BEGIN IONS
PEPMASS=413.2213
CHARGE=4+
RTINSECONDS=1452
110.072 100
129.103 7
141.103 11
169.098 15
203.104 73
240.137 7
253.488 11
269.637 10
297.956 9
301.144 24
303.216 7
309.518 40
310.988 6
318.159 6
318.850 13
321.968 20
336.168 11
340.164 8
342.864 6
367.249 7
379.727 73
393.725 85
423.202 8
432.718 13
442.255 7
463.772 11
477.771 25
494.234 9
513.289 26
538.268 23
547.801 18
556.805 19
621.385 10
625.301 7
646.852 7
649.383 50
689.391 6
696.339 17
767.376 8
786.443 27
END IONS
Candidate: PIRPGQHPAASPTHPS - 0.99
Calculated monoisotopic mass: 1648.8434 Da; Precursor error: +7.7 ppm; Bond coverage: 9 of 15; Protein match: Kinesin-1 heavy chain (KIF5B, P33176); Taxon: Homo sapiens; Precursor neutral mass: 1648.856 Da; Residues whose order the peaks leave open: P1-R3, P4-Q6, P12-T13, P15-S16
Annotated peaks: [(110.072, "imm H"), (393.725, "b7++"), (203.104, "y2"), (649.383, "b6"), (786.443, "b7"), (513.289, "b10++"), (477.771, "b9++"), (538.268, "y5"), (556.805, "b11++"), (547.801, "b11-H2O++"), (696.339, "y7"), (169.098, "internal-PA"), (432.718, "y9++"), (318.850, "b9+++"), (336.168, "internal-PTH"), (141.103, "internal-PA-CO"), (269.637, "y5++"), (621.385, "a6"), (767.376, "y8"), (423.202, "y4-H2O"), (340.164, "y3"), (240.137, "internal-PAA"), (646.852, "b13-H2O++"), (442.255, "b8++"), (625.301, "y6"), (367.249, "b3"), (318.159, "internal-PTH-H2O")]

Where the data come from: Sampled organism(s): Homo sapiens. Fragmentation was done with HCD.